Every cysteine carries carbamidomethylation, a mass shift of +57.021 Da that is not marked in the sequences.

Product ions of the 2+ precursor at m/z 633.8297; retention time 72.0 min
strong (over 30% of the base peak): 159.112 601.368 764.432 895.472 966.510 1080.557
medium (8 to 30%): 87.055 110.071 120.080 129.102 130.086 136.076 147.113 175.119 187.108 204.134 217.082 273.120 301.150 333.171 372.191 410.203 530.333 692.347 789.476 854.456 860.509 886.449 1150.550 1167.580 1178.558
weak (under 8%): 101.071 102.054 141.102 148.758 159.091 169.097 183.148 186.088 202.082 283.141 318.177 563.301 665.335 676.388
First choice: VSNAMYAILER
Chance of being right: 99%
Alternative assignments: none
Mods: none
Calculated monoisotopic mass: 1265.6438 Da
Explained intensity: 70%
Protein match: Adenylosuccinate lyase, putative (TGME49_277760, A0A125YIR0)
Position in protein: 516-526
Taxon: Toxoplasma gondii
Order not shown by the fragments: I8-E10
Matched peaks: 87.055 immonium N | 102.054 immonium E | 136.076 immonium Y | 159.112 a(2) | 169.097 b(2)-H2O | 175.119 y(1) | 186.088 internal NA | 187.108 b(2) | 202.082 internal SN | 273.120 internal SNA | 283.141 b(3)-H2O | 301.150 b(3) | 372.191 b(4) | 530.333 y(4) | 601.368 y(5) | 764.432 y(6) | 895.472 y(7) | 966.510 y(8) | 1080.557 y(9) | 1150.550 y(10)-NH3 | 1167.580 y(10)

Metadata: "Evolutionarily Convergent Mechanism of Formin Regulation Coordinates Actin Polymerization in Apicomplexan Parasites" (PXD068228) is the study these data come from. Sampled organism(s): Toxoplasma gondii ME49. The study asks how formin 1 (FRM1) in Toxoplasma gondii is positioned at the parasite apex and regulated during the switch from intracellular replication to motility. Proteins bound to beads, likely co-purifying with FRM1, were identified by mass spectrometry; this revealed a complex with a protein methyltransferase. The sample: strain: ME49; extract: in-gel tryptic digest. Proteolysis was carried out with trypsin. Instrument for these spectra: Orbitrap Eclipse.